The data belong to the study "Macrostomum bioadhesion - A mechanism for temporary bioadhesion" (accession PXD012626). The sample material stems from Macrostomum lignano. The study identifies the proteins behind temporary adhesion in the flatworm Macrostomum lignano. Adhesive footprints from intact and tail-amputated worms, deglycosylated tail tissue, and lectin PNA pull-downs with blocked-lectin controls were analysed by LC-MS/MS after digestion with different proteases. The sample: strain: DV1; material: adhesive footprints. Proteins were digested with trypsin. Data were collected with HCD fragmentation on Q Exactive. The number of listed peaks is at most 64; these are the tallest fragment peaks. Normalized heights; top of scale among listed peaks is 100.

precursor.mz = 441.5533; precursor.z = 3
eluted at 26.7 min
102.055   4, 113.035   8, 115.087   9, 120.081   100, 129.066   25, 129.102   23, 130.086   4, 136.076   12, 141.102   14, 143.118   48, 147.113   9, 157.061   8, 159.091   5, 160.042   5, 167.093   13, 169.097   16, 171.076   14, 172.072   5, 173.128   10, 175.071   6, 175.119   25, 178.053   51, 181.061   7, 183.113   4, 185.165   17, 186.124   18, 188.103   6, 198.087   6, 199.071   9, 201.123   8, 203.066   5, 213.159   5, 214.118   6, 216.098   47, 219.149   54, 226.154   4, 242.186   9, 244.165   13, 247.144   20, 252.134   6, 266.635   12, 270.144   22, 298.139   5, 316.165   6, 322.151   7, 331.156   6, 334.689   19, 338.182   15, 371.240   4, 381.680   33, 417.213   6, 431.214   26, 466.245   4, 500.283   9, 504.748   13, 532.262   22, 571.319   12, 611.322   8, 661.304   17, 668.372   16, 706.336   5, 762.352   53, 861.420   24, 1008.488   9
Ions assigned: y1 175.12, y2 338.18, y3 532.26, y3 2+ 266.64, y4 661.30, y4 2+ 331.16, y5 762.35, y5 2+ 381.68, y6 861.42, y6 2+ 431.21, y7 1008.49, y7 2+ 504.75, b2 216.10, y4-H2O 2+ 322.15, b2-H2O 198.09, b2-NH3 199.07, b3-NH3 298.14, a2 188.10, internal-VT-CO 173.13, internal-VT-H2O 183.11, internal-NV-CO 186.12, internal-VT 201.12, internal-NV 214.12, internal-VF-CO 219.15, internal-VF 247.14, imm E 102.06, imm F 120.08, imm Y 136.08
Leading candidate: TNVFVTEH[Carbamidomethyl]YR [fairly confident, 90%]
PTMs: carbamidomethylation on H8
Formula: C59H87N17O18
Monoisotopic mass: 1321.6415 Da
Mass error: -2.6 ppm
Matched intensity: 56%
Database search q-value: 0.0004